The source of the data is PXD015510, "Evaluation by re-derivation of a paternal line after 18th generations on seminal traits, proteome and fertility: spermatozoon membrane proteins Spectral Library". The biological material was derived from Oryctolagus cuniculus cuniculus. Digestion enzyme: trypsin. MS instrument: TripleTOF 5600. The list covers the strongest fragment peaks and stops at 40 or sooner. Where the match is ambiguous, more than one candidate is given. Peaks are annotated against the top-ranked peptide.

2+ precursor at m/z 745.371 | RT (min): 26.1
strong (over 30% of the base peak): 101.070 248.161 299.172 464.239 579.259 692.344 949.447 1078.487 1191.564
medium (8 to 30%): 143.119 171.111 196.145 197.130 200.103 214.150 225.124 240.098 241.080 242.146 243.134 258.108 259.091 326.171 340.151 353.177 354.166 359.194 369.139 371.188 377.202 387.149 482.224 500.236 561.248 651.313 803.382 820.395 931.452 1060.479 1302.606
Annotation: 248.16 is y2, 377.20 is y3, 464.24 is y4, 579.26 is y5, 692.34 is y6, 820.40 is y7, 949.45 is y8, 1078.49 is y9, 1191.56 is y10, 171.11 is b2, 299.17 is b3, 359.19 is y3-H2O, 561.25 is y5-H2O, 803.38 is y7-NH3, 931.45 is y8-H2O, 1060.48 is y9-H2O, 1302.61 is y11-NH3, 651.31 is y11-H2O^2, 143.12 is a2, 200.10 is internal AQ, 225.12 is internal LE-H2O, 240.10 is internal EQ-H2O, 241.08 is internal EE-H2O, 243.13 is internal LE, 258.11 is internal EQ, 259.09 is internal EE, 369.14 is internal EEQ-H2O, 387.15 is internal EEQ, 500.24 is internal QLEE, 101.07 is imm Q
Rank 1: VAQLEEQLDSETK (0.99)
PTMs: none
Chemical formula: C62H104N16O26
Monoisotopic mass: 1488.7308 Da
Intensity explained: 86%
Observed mass: 1488.727 Da